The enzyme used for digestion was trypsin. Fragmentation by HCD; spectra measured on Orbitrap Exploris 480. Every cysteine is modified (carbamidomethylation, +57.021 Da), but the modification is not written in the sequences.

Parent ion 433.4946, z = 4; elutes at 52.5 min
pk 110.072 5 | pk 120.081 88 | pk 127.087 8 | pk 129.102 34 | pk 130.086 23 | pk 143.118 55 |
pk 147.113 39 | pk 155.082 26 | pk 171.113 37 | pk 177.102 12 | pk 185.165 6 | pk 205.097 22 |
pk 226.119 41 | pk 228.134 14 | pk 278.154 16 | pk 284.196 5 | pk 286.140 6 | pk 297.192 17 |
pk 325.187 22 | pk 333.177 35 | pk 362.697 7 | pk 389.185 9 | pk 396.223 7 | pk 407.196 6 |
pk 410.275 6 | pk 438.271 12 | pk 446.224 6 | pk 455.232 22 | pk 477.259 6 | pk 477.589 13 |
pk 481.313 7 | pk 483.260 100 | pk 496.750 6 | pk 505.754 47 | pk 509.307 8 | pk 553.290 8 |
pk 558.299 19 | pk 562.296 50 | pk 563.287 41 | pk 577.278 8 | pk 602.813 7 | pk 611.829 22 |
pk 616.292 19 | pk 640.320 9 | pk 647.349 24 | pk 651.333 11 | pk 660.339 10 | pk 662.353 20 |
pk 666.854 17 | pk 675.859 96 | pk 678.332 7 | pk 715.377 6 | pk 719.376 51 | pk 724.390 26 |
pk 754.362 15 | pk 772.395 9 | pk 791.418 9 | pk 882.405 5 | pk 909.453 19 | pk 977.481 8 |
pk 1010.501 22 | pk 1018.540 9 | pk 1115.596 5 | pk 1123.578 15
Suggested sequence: IGLPGAVLTHRPADGEK
Match confidence: high
Modified residues: none
Molecular formula: C76H127N23O23
Monoisotopic mass: 1729.9475 Da
Matched intensity: 67%
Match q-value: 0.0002
Precursor neutral mass: 1729.949 Da
Peak assignments: 147.113 y1 +K, 333.177 y3 +GE, 616.292 y6 +PAD, 772.395 y7 +R, 909.453 y8 +H, 455.232 y8²⁺, 1010.501 y9 +T, 505.754 y9²⁺, 1123.578 y10 +L, 562.296 y10²⁺, 611.829 y11²⁺ +V, 647.349 y12²⁺ +A, 675.859 y13²⁺ +G, 724.390 y14²⁺ +P, 483.260 y14³⁺, 362.697 y14⁴⁺, 171.113 b2 +IG, 284.196 b3 +L, 438.271 b5 +PG, 509.307 b6 +A, 129.102 y1-H2O, 130.086 y1-NH3, 446.224 y8-H2O²⁺, 496.750 y9-H2O²⁺, 553.290 y10-H2O²⁺, 666.854 y13-H2O²⁺, 715.377 y14-H2O²⁺, 143.118 a2, 410.275 a5, 481.313 a6, 127.087 internal PG-CO, 155.082 internal PG, 226.119 internal PGA, 228.134 internal GAV, 325.187 internal GLPG, 110.072 imm(H)